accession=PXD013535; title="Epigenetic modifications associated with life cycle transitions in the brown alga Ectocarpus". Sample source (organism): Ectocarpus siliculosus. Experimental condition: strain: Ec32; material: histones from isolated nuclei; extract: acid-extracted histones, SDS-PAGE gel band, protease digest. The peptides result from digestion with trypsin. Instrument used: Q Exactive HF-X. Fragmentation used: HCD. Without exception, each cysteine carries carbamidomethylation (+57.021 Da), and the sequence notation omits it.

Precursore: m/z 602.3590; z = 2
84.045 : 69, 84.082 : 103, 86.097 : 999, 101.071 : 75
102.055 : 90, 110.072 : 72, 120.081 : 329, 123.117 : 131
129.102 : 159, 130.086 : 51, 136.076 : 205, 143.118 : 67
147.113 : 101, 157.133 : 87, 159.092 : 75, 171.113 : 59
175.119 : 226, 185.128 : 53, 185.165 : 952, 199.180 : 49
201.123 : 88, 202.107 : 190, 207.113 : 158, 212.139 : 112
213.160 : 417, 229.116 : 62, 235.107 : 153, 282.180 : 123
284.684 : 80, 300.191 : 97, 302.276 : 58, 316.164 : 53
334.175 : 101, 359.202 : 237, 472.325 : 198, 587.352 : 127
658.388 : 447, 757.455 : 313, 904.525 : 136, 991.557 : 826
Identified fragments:
mz,ion
86.10,imm L/I
185.17,a2
991.56,y9
658.39,y6
213.16,b2
120.08,imm F
757.46,y7
175.12,y1
472.33,y4
207.11,SF-CO internal
235.11,SF internal
904.53,y8
587.35,y5
282.18,b3-H2O
334.18,VSF internal
300.19,b3
201.12,DI-CO internal
157.13,LA-CO internal
143.12,VA-CO internal
229.12,DI internal
171.11,VA internal
316.16,VSF-H2O internal
185.13,LA internal
What it could be:
- LVSFVADILAR, 0.99
Modifications: none
Precursor error: +0.9 ppm
Matched intensity: 77%
Cleavages seen: 7 of 10
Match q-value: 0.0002
Protein: Uncharacterized protein (Esi_0009_0010, D8LTK6)
Observed mass: 1202.703 Da
Stretches of unproven order: L1-V2, I8-A10